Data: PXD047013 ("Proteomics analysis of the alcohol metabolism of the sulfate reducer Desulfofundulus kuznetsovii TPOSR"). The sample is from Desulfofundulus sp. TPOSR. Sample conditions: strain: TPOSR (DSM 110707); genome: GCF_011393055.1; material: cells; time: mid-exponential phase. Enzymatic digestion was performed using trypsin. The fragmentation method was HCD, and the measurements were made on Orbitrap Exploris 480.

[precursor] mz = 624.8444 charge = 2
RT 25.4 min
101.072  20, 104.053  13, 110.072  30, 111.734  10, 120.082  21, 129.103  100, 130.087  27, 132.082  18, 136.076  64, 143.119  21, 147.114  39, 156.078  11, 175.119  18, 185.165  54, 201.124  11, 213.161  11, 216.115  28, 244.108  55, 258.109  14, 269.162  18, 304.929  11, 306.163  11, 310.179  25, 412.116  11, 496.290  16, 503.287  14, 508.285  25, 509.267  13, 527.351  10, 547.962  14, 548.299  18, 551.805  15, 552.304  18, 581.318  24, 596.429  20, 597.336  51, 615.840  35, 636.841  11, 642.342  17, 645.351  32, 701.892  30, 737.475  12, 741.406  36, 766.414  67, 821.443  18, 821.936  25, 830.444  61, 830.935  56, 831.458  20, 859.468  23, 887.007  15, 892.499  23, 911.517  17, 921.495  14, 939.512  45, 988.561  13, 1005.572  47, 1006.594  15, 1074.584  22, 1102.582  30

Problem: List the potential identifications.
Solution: GWLERVPTYK
Est. probability: 99%
Runners-up: n/a

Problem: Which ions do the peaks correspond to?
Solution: 129.103: y1-H2O; 130.087: y1-NH3; 136.076: Imm-Y; 147.114: y1; 216.115: a2; 244.108: b2; 310.179: y2; 503.287: y8 2+; 508.285: y4; 615.840: parent-H2O 2+; 642.342: b5; 741.406: b6; 821.443: b7-NH3; 892.499: y7; 911.517: a8; 921.495: b8-H2O; 939.512: b8; 988.561: y8-NH3; 1005.572: y8; 1074.584: a9; 1102.582: b9

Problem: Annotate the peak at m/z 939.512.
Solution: Peak at m/z 939.512, assigned b8: the first 8 residues (GWLERVPT), charge 1+.